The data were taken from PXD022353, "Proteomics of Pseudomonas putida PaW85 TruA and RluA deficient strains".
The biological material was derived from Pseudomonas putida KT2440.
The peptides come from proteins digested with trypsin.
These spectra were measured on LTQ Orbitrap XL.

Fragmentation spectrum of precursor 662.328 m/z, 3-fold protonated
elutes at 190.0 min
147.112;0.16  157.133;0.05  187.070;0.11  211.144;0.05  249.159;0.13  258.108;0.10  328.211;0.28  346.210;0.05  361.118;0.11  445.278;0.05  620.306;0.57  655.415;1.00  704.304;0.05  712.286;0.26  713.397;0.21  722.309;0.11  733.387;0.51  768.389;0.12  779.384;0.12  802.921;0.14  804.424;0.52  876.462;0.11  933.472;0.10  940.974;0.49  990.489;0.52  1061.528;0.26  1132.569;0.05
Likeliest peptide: IYC(cam)TTTIAAGEAIC(cam)EALK
Match confidence: 90%
Mods: carbamidomethylation on C3 and carbamidomethylation on C14 | Theoretical neutral mass: 1983.9646 Da | Explained intensity: 52% | Bonds covered: 8 of 17 | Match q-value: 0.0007 | From protein: Carbamoyl phosphate synthase large chain (carB, Q88DU6) | Position in protein: 1037-1054 | Protein's organism: Pseudomonas putida | Observed mass: 1983.962 Da
Peaks accounted for:
m/z 620.306: y5+
m/z 990.489: y9+
m/z 804.424: y7+
m/z 733.387: y6+
m/z 1061.528: y10+
m/z 147.112: y1+
m/z 249.159: a2+
m/z 187.070: GE internal
m/z 361.118: C(cam)EA internal
m/z 722.309: b6-H2O+
m/z 258.108: AGE internal
m/z 933.472: y8+
m/z 1132.569: y11+